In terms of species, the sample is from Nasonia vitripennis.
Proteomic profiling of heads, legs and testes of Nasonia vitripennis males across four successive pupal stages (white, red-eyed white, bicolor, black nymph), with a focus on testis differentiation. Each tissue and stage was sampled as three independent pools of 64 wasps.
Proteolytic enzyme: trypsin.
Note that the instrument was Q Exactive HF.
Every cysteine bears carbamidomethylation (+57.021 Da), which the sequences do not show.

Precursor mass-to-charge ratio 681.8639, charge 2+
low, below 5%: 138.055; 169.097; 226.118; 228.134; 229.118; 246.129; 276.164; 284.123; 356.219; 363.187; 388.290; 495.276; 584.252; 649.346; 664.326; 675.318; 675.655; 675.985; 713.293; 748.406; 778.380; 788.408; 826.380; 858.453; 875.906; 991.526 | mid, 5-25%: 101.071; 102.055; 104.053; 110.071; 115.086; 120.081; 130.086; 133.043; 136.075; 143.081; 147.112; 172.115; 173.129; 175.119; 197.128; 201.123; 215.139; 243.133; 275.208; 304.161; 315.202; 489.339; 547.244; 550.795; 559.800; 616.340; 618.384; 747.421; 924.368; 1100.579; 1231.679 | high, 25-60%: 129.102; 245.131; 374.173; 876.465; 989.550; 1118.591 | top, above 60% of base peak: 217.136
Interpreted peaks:
147.112	y1
275.208	y2
388.290	y3
489.339	y4
618.384	y5
747.421	y6
876.465	y7
989.550	y8
495.276	y8 2+
1118.591	y9
559.800	y9 2+
1231.679	y10
616.340	y10 2+
245.131	b2
374.173	b3
129.102	y1-H2O
130.086	y1-NH3
858.453	y7-H2O
1100.579	y9-H2O
550.795	y9-H2O 2+
217.136	a2
197.128	internal TI-H2O
215.139	internal TI
243.133	internal LE
356.219	internal LEL
102.055	Imm-E
104.053	Imm-M
Best candidate: MLELEEETIKK
Probability correct: 99%
Chemical formula: C59H103N13O21S | Calculated mass: 1361.7112 Da | Precursor error: +1.5 ppm | Organism: Nasonia vitripennis | Measured neutral mass: 1361.713 Da | Stretches of unproven order: none